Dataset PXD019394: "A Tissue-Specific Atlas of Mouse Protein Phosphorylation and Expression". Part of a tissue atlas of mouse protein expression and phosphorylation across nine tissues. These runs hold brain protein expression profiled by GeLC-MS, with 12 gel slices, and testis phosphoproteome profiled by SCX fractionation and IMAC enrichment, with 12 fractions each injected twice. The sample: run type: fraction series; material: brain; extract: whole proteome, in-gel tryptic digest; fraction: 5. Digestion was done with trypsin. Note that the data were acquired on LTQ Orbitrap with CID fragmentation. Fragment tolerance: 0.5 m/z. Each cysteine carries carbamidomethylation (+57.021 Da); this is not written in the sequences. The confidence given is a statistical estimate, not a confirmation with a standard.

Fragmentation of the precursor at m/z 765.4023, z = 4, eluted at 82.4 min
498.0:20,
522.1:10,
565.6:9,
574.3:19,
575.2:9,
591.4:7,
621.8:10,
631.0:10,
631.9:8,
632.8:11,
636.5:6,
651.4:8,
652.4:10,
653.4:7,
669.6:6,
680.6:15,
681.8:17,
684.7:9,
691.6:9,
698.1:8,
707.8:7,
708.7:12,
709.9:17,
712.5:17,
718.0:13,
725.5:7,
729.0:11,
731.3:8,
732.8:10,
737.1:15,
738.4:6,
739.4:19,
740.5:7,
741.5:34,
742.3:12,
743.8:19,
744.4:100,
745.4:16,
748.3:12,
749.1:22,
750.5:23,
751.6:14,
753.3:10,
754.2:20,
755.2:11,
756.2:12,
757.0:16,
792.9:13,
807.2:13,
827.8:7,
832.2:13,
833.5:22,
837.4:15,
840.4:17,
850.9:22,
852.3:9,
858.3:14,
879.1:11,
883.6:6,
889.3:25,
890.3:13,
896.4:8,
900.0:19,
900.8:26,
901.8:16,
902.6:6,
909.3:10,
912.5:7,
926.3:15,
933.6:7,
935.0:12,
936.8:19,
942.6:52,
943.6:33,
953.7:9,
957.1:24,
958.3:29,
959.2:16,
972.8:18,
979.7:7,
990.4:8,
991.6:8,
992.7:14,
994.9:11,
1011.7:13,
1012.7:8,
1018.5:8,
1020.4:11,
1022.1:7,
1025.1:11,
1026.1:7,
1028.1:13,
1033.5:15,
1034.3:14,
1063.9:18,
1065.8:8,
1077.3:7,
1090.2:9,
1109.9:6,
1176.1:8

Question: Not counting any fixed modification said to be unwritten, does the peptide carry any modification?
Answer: Nope.

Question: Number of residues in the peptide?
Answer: The peptide is 29 residues long.

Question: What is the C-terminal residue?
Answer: Lysine (K)

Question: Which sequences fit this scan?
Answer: PHCGEAGSITHLVSAFLTADNISHGLLLK (prob. 99%)

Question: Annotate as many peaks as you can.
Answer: {"y13^2": 698.1, "y15^2 +AF": 807.2, "y17^2 +VS": 900.0, "y19^2 +HL": 1025.1, "y27^3": 942.6, "b9": 909.3, "b12^2 +THL": 631.0, "b21^2": 1090.2, "y6 or b13^2": 680.6}

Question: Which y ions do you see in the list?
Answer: y13, y15, y17, y19 and y27.

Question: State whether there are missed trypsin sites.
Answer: Zero missed sites.

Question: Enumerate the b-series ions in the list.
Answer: b9, b12 and b21.